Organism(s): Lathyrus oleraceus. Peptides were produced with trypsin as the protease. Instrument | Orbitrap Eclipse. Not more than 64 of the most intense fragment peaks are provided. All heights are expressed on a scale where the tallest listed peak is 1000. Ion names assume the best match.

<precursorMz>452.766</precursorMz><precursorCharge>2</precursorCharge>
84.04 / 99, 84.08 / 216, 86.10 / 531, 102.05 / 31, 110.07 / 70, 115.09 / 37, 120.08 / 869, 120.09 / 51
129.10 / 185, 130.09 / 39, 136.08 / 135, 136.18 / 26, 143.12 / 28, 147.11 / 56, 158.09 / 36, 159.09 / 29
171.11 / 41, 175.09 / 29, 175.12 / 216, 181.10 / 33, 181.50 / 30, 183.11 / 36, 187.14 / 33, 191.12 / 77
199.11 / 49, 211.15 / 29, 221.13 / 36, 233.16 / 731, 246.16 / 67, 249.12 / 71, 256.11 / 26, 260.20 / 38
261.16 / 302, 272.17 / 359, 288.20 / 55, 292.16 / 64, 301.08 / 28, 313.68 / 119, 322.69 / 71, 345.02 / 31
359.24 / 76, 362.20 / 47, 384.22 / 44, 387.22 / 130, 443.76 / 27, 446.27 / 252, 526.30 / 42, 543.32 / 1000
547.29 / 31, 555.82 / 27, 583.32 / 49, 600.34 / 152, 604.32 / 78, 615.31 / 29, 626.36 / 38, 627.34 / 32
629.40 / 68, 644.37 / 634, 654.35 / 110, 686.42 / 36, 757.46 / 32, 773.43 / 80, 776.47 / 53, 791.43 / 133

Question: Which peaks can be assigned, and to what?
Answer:
- 175.12: y1 +R
- 246.16: y2 +A
- 359.24: y3 +L
- 446.27: y4 +S
- 543.32: y5 +P
- 272.17: y5^2
- 644.37: y6 +T
- 322.69: y6^2
- 261.16: b2 +LF
- 362.20: b3 +T
- 158.09: y1-17
- 526.30: y5-17
- 626.36: y6-18
- 627.34: y6-17
- 313.68: y6-18^2
- 773.43: y7-18
- 387.22: y7-18^2
- 233.16: a2
- 443.76: p-18^2
- 171.11: int(TP-28)
- 181.10: int(TP-18)
- 199.11: int(TP)
- 221.13: int(FT-28)
- 249.12: int(FT)
- 86.10: imm. L/I
- 120.08: imm. F

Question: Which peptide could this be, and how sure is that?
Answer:
#1 LFTPSLAR (firm, 99%)

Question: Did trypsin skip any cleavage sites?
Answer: Missed cleavages: none.

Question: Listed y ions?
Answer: y1, y2, y3, y4, y5 and y6.

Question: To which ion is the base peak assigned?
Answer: That peak, m/z 543.32, is y5: the last 5 residues (PSLAR), charge 1+.

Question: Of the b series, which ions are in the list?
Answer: b2 and b3.